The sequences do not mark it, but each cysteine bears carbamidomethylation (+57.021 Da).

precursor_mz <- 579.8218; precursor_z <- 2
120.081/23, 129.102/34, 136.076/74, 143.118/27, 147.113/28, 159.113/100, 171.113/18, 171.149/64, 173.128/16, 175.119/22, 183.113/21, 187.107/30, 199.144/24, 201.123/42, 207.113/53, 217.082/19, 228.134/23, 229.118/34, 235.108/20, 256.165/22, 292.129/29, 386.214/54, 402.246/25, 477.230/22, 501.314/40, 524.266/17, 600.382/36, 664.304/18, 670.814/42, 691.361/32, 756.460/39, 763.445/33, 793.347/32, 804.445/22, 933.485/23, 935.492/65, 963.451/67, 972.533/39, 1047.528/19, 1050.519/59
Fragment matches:
147.11	y1 +K
756.46	y7
972.53	y9 +DT
187.11	b2 +SV
129.10	y1-H2O
159.11	a2
Match: SVDTPLQTGIK 90%
Mass error: -0.1 ppm | Matched intensity: 19% | Backbone bonds with an ion: 3 of 10 | Neutral mass: 1157.629 Da | Residues the ladder does not order: S1-V2, D3-T4, P5-I10

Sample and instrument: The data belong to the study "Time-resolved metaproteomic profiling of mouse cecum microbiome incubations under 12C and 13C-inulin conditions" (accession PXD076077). The proteins underwent trypsin digestion. Mass spectrometer Orbitrap Fusion, fragmentation HCD.